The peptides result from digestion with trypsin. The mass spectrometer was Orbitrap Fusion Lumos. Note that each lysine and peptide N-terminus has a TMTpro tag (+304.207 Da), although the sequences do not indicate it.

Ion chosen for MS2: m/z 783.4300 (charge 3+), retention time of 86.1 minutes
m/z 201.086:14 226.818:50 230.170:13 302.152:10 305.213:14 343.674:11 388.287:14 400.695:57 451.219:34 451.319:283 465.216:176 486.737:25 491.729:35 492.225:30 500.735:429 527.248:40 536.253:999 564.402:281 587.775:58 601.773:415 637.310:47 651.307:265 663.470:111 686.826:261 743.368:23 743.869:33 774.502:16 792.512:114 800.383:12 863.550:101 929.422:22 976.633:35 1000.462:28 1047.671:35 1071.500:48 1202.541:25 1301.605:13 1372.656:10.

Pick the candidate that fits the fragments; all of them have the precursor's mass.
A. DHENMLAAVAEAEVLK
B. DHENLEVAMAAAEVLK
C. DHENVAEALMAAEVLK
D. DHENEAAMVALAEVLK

The answer is D, DHENEAAMVALAEVLK. For the b and y ions, the match counts are 9 for A, 9 for B, 9 for C and 23 for D.

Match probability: 99%
What each peak is: 451.319 y1, 564.402 y2, 663.470 y3, 792.512 y4, 863.550 y5, 976.633 y6, 1047.671 y7, 343.674 b3^2, 800.383 b4, 400.695 b4^2, 929.422 b5, 465.216 b5^2, 1000.462 b6, 500.735 b6^2, 1071.500 b7, 536.253 b7^2, 1202.541 b8, 601.773 b8^2, 1301.605 b9, 651.307 b9^2, 1372.656 b10, 686.826 b10^2, 743.368 b11^2, 774.502 y4-18, 491.729 b6-18^2, 492.225 b6-17^2, 527.248 b7-18^2, 201.086 EA internal, 302.152 AMV internal, 305.213 intact tag, 743.869 b11^2 M+1